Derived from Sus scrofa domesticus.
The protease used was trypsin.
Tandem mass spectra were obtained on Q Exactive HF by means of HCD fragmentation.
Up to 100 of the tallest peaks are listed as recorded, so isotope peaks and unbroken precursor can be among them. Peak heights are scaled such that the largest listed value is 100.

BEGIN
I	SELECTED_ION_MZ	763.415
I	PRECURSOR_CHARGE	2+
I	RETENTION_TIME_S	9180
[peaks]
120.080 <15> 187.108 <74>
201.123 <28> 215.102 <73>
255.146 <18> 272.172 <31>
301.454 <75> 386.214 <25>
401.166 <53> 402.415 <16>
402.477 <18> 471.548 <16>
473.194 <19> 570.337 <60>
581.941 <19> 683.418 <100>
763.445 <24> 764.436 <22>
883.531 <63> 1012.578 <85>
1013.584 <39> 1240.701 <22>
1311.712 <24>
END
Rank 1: DVADIESILALNPR, 0.99
Molecular formula: C66H112N18O23; Calculated mass: 1524.8148 Da; Bond coverage: 8 of 13
Peak assignments: 272.172 (y2), 386.214 (y3), 570.337 (y5), 683.418 (y6), 883.531 (y8), 1012.578 (y9), 215.102 (b2), 401.166 (b4), 255.146 (y2-NH3), 187.108 (a2), 201.123 (internal-SI), 1013.584 (y9 13C)